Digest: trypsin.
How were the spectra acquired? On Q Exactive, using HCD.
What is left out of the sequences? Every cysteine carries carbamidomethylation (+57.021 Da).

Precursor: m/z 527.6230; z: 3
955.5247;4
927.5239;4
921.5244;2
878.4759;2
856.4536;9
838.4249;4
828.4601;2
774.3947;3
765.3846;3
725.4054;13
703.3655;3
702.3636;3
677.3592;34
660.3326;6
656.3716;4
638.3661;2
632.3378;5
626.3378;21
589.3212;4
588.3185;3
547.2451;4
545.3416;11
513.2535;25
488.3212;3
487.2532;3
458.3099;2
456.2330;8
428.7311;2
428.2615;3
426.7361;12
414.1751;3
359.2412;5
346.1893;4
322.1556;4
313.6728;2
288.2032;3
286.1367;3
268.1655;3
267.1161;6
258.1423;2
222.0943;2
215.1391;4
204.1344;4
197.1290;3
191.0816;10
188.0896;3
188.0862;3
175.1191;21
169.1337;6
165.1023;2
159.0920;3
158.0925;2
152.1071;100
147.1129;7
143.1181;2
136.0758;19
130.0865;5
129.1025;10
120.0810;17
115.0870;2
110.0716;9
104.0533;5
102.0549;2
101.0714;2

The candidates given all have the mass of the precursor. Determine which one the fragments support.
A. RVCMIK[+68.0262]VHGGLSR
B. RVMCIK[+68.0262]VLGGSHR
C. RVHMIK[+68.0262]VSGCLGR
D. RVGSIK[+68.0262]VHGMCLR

Candidate B. The b and y ion matches total 10 for A, 12 for B, 1 for C and 2 for D.

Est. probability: 0.99
Fragment annotation: imm(M) 104.0533, imm(H) 110.0716, b(2)-NH3++ 120.0810, y(1)-NH3 158.0925, y(1) 175.1191, y(6)++ 313.6728, b(5)-NH3++ 322.1556, b(6)++ 428.7311, y(4) 456.2330, y(5) 513.2535, b(4) 547.2451, y(6) 626.3378, a(5) 632.3378, b(5) 660.3326, y(7) 725.4054, a(6) 828.4601, b(6) 856.4536, y(8) 921.5244, a(7) 927.5239, b(7) 955.5247